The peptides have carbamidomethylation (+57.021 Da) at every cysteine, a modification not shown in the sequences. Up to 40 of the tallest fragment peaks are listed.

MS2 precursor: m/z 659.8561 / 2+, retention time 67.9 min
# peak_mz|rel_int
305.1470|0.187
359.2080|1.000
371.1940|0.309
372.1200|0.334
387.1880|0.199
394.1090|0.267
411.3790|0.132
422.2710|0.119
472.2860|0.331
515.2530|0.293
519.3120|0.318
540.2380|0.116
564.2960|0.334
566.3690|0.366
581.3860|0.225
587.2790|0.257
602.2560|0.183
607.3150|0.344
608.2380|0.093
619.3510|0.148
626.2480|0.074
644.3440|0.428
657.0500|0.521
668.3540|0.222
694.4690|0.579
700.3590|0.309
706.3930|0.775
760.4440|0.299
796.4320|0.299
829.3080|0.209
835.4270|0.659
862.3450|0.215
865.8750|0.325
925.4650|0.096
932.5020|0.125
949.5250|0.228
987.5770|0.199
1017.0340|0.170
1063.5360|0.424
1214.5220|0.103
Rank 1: GVVDLESFLPSR - 99%
Mods: none; Calculated monoisotopic mass: 1317.6929 Da; Intensity explained: 33%; Bond coverage: 7 of 11; Residues whose order the peaks leave open: G1-V3, P10-R12
Marked peaks:
359.2080 → y3
472.2860 → y4
619.3510 → y5
706.3930 → y6
835.4270 → y7
1063.5360 → y9
371.1940 → b4
700.3590 → b7

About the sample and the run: Digest: trypsin. The experiment used Q Exactive as its mass spectrometer.